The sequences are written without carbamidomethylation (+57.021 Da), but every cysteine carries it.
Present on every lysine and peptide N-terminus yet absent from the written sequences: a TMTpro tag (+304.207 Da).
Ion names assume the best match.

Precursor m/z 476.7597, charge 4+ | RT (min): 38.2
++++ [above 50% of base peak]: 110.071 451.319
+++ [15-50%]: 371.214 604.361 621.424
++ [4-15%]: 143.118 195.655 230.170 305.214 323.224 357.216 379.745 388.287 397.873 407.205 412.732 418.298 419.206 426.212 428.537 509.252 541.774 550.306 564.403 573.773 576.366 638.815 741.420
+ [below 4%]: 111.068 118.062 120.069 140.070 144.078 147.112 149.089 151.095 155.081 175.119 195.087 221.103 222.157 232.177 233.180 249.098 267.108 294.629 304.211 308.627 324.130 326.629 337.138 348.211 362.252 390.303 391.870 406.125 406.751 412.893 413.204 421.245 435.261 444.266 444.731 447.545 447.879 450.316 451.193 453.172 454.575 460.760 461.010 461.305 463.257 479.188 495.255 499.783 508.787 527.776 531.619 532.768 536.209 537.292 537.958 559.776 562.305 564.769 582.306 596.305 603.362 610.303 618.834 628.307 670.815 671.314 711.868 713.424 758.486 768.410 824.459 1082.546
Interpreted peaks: 110.071 [imm. H], 195.087 [int(HG)], 249.098 [int(EH-18)], 267.108 [int(EH)], 305.214 [cleaved tag], 324.130 [int(GEH)], 371.214 [b(4)^2], 379.745 [y(4)^2], 390.303 [a(1)], 406.125 [int(M(ox)EE)], 418.298 [b(1)], 428.537 [b(8)^3], 435.261 [y(5)-18^2], 444.266 [y(5)^2], 444.731 [b(5)^2], 447.545 [b(9)^3], 447.879 [b(9)^3 isotope], 451.319 [y(1)], 453.172 [int(EEHG)], 460.760 [precursor-64^4], 461.010 [precursor-64^4 isotope], 499.783 [y(6)-18^2], 508.787 [y(6)^2], 509.252 [b(6)^2], 550.306 [y(7)-64^2], 564.403 [y(2)], 564.769 [b(7)-18^2], 573.773 [b(7)^2], 576.366 [a(3)], 582.306 [y(7)^2], 604.361 [b(3)], 621.424 [y(3)], 670.815 [b(9)^2], 671.314 [b(9)^2 isotope], 713.424 [a(4)], 741.420 [b(4)], 758.486 [y(4)], 824.459 [b(5)-64], 1082.546 [b(7)-64]
Best candidate: IGEHM(ox)EEHGIK
How sure: firm, 99%
Modifications: oxidation on M5 | Chemical formula: C70[13C]14H136N18[15N]4O25S | Theoretical neutral mass: 1903.0119 Da | Intensity explained: 65% | From protein: Thioredoxin reductase 1, cytoplasmic (TXNRD1, Q16881) | Residues whose order the peaks leave open: G2-E3

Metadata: Organism(s): Homo sapiens. Proteolysis: trypsin. Data were collected with HCD fragmentation on Orbitrap Exploris 480.